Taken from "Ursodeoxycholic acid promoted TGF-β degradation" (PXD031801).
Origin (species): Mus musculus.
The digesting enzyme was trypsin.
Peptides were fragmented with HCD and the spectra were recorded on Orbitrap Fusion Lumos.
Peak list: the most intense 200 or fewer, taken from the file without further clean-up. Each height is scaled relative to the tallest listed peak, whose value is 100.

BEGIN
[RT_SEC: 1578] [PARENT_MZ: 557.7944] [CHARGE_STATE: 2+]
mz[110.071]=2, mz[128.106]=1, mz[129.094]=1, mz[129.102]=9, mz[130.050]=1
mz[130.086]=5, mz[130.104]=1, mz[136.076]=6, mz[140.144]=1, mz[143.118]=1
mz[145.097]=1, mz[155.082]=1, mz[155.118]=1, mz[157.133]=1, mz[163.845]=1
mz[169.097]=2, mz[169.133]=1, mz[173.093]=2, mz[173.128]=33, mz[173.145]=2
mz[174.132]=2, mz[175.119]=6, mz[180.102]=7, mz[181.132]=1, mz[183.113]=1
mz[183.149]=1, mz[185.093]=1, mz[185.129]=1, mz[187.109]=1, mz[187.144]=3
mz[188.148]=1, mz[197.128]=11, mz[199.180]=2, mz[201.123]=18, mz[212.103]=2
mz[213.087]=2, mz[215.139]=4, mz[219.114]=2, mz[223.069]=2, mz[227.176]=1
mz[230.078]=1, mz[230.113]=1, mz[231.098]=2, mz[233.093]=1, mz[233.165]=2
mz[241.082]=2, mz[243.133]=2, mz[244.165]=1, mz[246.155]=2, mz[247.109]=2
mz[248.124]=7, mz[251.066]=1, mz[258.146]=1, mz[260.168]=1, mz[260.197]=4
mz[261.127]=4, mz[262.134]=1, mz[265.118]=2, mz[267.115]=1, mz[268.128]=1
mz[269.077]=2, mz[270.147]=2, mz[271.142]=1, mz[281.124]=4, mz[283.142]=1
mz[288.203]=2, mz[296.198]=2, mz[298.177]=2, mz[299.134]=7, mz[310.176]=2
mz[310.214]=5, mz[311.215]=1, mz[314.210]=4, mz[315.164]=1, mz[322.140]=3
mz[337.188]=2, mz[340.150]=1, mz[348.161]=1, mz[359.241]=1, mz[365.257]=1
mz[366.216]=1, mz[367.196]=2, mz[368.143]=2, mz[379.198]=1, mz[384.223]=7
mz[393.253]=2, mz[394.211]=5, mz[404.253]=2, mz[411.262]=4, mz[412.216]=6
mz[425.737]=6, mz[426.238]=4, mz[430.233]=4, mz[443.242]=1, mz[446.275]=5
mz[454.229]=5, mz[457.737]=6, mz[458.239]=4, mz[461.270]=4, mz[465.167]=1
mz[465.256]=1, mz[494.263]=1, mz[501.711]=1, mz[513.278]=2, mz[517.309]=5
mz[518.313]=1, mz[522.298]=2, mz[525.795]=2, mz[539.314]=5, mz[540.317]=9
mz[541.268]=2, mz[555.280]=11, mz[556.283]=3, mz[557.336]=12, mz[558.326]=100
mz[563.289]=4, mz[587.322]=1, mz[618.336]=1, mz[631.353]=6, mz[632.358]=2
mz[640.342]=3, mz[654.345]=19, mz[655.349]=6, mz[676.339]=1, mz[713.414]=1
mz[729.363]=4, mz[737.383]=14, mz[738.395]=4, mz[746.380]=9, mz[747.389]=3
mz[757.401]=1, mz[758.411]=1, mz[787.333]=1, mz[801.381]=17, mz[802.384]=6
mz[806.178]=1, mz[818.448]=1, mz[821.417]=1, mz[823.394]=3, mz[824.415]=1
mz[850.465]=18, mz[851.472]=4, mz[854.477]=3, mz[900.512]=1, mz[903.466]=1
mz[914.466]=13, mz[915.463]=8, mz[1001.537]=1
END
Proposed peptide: SLLM[Oxidation]VTSGYK 99%
Precursor mass error: +0.2 ppm
Bond coverage: 7 of 9
Protein: Protein EFR3 homolog A (Efr3a, Q8BG67)
Location: 437-446
Protein's organism: Mus musculus
Peak annotations:
310.176,y(2)
367.196,y(3)
454.229,y(4)
555.280,y(5)
654.345,y(6)
801.381,y(7)
914.466,y(8)
457.737,y(8)^2+
201.123,b(2)
314.210,b(3)
129.102,y(1)-H2O
130.086,y(1)-NH3
737.383,y(7)-CH4SO
850.465,y(8)-CH4SO
425.737,y(8)-CH4SO^2+
183.113,b(2)-H2O
296.198,b(3)-H2O
173.128,a(2)
525.795,p-CH4SO^2+
348.161,internal M[Oxidation]VT
136.076,immonium Y
130.104,y(1)-H2O 13C
174.132,a(2) 13C
426.238,y(8)-CH4SO^2+ 13C
458.239,y(8)^2+ 13C
556.283,y(5) 13C
655.349,y(6) 13C
802.384,y(7) 13C
851.472,y(8)-CH4SO 13C
915.463,y(8) 13C